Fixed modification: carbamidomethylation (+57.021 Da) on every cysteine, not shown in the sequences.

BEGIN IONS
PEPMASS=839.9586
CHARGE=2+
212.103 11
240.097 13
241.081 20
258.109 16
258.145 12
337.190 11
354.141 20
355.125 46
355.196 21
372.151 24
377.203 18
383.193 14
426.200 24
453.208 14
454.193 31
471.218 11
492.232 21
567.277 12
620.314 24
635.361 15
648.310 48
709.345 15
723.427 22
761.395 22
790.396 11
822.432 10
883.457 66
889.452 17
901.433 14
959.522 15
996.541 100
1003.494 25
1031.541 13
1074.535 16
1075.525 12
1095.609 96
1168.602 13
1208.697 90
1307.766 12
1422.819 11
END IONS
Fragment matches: 723.427 = y6, 883.457 = y7 +C, 996.541 = y8 +I, 1095.609 = y9 +V, 1208.697 = y10 +L, 1307.766 = y11 +V, 258.109 = b2 +QE, 372.151 = b3 +N, 471.218 = b4 +V, 240.097 = b2-H2O, 241.081 = b2-NH3, 354.141 = b3-H2O, 355.125 = b3-NH3, 453.208 = b4-H2O, 454.193 = b4-NH3, 567.277 = b5-NH3
Top candidate: QENVLVICHQAVLR (99%)
Modified residues: only the fixed ones
Formula: C72H123N23O21S
Backbone bonds with an ion: 7 of 13
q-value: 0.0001
Organism: Homo sapiens
Precursor neutral mass: 1677.903 Da

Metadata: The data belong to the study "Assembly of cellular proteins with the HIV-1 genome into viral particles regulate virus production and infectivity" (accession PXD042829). The sample originates from Homo sapiens. Experimental condition: strain: SupT1; material: Flag immunoprecipitate from cell lysate. Enzyme: trypsin. The instrument in this experiment was Q Exactive. Fragments with a clear isotope pattern were recalculated as singly charged ions.